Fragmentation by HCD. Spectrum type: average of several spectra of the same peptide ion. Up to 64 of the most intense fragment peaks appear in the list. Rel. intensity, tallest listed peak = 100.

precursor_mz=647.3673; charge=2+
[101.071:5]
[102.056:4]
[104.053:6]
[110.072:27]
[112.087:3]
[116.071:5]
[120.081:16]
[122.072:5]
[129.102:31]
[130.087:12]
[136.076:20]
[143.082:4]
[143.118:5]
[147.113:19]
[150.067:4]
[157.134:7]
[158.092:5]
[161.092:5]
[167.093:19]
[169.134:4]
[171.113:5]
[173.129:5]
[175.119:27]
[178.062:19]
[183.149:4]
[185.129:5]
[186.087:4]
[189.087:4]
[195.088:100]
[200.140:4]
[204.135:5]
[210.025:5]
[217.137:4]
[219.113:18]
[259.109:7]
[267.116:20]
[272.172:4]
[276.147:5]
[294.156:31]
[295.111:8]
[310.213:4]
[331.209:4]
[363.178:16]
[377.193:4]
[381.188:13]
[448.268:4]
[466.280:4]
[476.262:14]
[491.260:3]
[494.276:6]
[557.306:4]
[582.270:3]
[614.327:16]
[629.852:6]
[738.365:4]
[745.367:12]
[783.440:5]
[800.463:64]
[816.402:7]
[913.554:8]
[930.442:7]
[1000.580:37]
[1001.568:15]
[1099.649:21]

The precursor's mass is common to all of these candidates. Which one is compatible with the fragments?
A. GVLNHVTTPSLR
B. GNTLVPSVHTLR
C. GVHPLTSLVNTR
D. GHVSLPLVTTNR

GHVSLPLVTTNR, choice D. Ion matches (b and y): 1 for A, 1 for B, 3 for C and 10 for D.

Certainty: 99%
Annotation: 175.119: y(1); 491.260: y(4); 800.463: y(7); 913.554: y(8); 1000.580: y(9); 1099.649: y(10); 195.088: b(2); 294.156: b(3); 381.188: b(4); 494.276: b(5); 158.092: y(1)-17; 783.440: y(7)-17; 448.268: y(8)-18(2+); 276.147: b(3)-18; 363.178: b(4)-18; 476.262: b(5)-18; 167.093: a(2); 466.280: a(5); 310.213: internal PLV; 110.072: imm H; 112.087: imm R-17; 1001.568: y(9) M+1